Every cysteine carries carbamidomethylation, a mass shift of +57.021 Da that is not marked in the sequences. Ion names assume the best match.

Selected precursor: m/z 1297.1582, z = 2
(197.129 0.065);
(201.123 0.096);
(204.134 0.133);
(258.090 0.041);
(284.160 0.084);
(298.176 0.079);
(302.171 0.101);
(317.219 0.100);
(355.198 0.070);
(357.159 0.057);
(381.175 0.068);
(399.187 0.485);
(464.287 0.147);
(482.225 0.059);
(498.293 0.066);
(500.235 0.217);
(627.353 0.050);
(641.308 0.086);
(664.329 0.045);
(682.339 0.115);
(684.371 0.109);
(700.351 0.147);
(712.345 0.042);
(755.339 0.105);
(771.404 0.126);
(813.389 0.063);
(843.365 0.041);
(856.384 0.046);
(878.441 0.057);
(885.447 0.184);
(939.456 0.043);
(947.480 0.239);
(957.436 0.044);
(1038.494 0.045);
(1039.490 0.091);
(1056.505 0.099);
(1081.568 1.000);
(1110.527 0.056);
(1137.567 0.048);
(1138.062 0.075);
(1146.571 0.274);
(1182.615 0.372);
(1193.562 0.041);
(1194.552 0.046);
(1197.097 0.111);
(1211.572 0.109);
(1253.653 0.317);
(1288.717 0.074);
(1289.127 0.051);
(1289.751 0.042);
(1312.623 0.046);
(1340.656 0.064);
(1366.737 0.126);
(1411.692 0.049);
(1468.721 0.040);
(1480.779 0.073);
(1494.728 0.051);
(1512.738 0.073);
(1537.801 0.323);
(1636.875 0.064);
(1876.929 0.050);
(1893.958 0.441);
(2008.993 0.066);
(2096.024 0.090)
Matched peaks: -
Possible sequences: unidentified

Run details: Sample details: organism: Synechococcus; treatment: cyanophage infection. Proteolysis: trypsin. The instrument was Q Exactive, and the fragmentation method was HCD.